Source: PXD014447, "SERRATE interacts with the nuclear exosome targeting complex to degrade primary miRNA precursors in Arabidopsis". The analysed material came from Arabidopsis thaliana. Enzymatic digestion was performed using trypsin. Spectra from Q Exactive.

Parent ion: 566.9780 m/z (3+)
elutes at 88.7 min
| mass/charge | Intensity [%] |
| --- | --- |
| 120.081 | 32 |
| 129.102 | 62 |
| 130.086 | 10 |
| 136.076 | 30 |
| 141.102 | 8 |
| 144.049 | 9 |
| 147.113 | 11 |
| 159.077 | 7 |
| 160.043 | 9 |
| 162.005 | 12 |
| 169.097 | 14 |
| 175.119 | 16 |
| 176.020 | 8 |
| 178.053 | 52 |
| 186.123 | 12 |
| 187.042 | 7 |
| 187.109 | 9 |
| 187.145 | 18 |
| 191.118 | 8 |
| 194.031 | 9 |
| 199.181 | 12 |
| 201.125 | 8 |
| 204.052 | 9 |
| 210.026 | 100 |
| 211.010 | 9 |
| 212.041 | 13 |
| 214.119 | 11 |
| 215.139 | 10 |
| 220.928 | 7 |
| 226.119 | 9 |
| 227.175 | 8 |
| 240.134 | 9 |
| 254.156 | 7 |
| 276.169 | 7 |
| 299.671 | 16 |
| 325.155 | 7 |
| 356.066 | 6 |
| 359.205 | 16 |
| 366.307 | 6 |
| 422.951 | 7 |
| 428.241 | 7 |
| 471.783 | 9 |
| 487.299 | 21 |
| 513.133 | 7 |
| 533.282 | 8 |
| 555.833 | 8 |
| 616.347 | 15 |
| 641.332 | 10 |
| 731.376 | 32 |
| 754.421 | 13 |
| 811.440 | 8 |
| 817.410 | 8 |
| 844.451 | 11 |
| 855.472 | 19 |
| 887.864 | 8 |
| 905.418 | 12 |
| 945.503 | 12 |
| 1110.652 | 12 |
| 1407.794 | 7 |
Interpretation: NAARDLLTLDEKSPR
Confidence: high
Calculated mass: 1697.9060 Da
Share of listed intensity explained: 23%
Backbone bonds with an ion: 8 of 14
Observed mass: 1697.912 Da
Matched peaks:
  175.12 y1
  359.21 y3
  487.30 y4
  616.35 y5
  731.38 y6
  844.45 y7
  945.50 y8
  641.33 b6
  754.42 b7
  855.47 b8
  428.24 b8++
  299.67 y5-H2O++
  533.28 b10-H2O++